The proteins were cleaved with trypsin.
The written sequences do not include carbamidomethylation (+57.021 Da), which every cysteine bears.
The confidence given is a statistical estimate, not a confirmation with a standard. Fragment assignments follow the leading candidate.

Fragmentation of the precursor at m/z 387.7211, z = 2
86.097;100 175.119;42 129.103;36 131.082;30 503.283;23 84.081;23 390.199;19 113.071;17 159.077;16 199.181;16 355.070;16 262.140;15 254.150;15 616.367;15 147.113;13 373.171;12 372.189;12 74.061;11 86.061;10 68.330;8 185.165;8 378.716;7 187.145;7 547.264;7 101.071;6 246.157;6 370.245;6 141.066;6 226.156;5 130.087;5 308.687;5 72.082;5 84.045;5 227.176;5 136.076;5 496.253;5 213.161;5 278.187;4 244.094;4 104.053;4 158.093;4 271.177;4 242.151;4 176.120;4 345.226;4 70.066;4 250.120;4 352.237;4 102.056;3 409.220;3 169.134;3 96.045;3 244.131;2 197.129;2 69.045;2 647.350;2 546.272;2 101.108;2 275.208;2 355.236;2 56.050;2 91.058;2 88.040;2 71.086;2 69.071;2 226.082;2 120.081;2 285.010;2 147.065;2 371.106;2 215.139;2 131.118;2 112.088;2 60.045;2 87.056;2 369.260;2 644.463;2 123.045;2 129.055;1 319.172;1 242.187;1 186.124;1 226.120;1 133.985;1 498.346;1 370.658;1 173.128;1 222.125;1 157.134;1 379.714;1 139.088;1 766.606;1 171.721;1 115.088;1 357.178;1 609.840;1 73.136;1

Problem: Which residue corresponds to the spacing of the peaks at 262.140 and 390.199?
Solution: Measured gap 128.059 versus residue mass 128.059: a match to glutamine (Q).

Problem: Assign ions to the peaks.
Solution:
147.113,y1
262.140,y2
390.199,y3
503.283,y4
616.367,y5
308.687,y5²⁺
159.077,b2
129.103,y1-H2O
130.087,y1-NH3
244.131,y2-H2O
372.189,y3-H2O
373.171,y3-NH3
141.066,b2-H2O
254.150,b3-H2O
131.082,a2
378.716,precursor-H2O²⁺
187.145,internal TL-CO
197.129,internal TL-H2O
199.181,internal LI-CO
215.139,internal TL
227.176,internal LI
242.151,internal IQ
244.094,internal QD
355.236,internal LIQ
357.178,internal IQD
74.061,imm T
84.045,imm Q-NH3
84.081,imm K-NH3
86.097,imm L/I
88.040,imm D
101.071,imm Q
101.108,imm K

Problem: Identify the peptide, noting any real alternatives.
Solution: GTLIQDK
Conf.: 0.99
Competing matches: none found

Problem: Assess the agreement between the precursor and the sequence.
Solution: Error -0.9 ppm vs. calculated m/z 387.7214.

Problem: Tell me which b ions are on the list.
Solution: b2.

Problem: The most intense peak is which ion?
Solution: m/z 86.097 = imm L/I; the immonium ion of leucine or isoleucine.